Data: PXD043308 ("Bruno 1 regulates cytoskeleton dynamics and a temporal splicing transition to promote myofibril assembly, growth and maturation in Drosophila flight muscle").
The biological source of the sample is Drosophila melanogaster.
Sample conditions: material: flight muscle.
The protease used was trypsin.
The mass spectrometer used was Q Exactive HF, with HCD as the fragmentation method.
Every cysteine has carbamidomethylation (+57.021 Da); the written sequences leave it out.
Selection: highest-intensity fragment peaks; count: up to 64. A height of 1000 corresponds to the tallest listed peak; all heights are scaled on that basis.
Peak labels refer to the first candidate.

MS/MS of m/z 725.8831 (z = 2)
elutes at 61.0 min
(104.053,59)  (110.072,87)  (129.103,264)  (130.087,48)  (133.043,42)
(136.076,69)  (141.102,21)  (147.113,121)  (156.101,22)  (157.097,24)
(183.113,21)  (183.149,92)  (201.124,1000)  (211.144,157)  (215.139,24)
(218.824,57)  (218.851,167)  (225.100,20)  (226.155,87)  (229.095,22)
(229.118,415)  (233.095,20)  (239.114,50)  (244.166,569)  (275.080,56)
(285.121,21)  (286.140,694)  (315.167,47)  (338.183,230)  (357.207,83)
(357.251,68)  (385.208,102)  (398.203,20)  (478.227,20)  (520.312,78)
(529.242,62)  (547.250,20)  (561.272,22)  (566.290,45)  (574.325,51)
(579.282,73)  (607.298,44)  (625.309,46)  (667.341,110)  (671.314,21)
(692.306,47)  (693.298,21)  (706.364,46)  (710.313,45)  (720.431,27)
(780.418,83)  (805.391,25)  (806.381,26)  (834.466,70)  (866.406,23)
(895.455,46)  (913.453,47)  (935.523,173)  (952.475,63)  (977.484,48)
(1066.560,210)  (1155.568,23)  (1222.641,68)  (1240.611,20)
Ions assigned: a2 at 201.124, b3 at 286.140, y2 at 244.166, b2 at 229.118, y1-H2O at 129.103, y9 at 1066.560, y8 at 935.523, internal-IP at 211.144, y1 at 147.113, b4 at 385.208, internal-IP-CO at 183.149, y2-H2O at 226.155, y4 at 520.312, y7 at 834.466, imm Y at 136.076, y11 at 1222.641, y3 at 357.251, imm M at 104.053, y1-NH3 at 130.087, b9-H2O at 913.453, internal-NSI at 315.167, y6 at 720.431, internal-GV at 157.097, internal-NSIY at 478.227, internal-MT at 233.095
Interpretation: DIGVMTNSIYIPK (0.99)
PTMs: none
Monoisotopic mass: 1449.7538 Da
Explained intensity: 70%
Protein match: V-type proton ATPase catalytic subunit A isoform 1 (Vha68-1, P48602)
Location: 106-118
Taxon: Drosophila melanogaster
Measured neutral mass: 1449.752 Da
Order not shown by the fragments: D1-I2, S8-I9